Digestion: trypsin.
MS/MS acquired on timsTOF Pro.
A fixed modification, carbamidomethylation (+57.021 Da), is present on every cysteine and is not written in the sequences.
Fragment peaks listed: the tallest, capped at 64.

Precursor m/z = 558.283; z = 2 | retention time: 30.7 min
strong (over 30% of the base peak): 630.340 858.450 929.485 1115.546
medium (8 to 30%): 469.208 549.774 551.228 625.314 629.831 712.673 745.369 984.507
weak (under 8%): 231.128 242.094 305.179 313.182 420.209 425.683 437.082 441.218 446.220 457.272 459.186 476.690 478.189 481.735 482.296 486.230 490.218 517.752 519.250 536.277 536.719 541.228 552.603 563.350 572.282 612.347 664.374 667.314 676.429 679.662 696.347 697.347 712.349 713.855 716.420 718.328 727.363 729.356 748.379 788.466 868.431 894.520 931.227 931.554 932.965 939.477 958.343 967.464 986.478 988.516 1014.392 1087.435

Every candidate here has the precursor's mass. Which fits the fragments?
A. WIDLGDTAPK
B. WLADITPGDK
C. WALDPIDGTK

Choose C, WALDPIDGTK. Matched b and y fragment ions: 1 for A, 4 for B and 7 for C.

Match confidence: almost certain
What each peak is: y3 = 305.179; y4 = 420.209; y6 = 630.340; y7 = 745.369; y8 = 858.450; y9 = 929.485; b4 = 486.230; y7-H2O = 727.363; precursor-NH3++ = 549.774